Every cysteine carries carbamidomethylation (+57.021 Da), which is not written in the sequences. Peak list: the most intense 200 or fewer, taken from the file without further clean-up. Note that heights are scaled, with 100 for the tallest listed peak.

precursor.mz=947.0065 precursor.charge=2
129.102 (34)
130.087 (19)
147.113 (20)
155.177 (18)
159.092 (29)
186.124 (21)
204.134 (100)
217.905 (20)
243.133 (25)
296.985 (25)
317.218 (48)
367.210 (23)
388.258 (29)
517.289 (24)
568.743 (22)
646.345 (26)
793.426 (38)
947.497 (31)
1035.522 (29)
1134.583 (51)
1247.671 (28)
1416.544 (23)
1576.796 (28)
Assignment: [Gln->pyro-Glu]-QRVPLTDNQVIEEALGK
Probability correct: 99%
Mods: cyclisation to pyroglutamate on the N-terminus; Chemical formula: C82H137N23O28; Calculated monoisotopic mass: 1892.0003 Da; Share of listed intensity explained: 76%; Bond coverage: 10 of 16; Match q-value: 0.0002; Protein: 60S ribosomal protein L7 (RPL7, A0A229XZC7); Protein positions: 167-183; Organism: Aspergillus fumigatus; Neutral mass: 1891.998 Da; Residues the ladder does not order: Q1-V3, P4-D7, N8-Q9
Fragment annotation:
y1: 147.113
y2: 204.134
y3: 317.218
y4: 388.258
y5: 517.289
y6: 646.345
b3: 367.210
b7: 793.426
b9: 1035.522
b10: 1134.583
b11: 1247.671
b14: 1576.796
y1-H2O: 129.102
y1-NH3: 130.087
y2-H2O: 186.124
int IE: 243.133

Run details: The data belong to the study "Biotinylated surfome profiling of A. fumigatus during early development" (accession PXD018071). Sample from Aspergillus fumigatus CEA10. Surface biotinylation, bead disruption, PBS then SDS extraction, streptavidin enrichment, trypsin/Lys-C digestion, nanoLC Q Exactive HF data-dependent MS2 (Top15), two analytical replicates. Conditions of this sample: strain: CEA10; extract: SDS buffer extract. For digestion, trypsin was used. Instrument used: Q Exactive HF.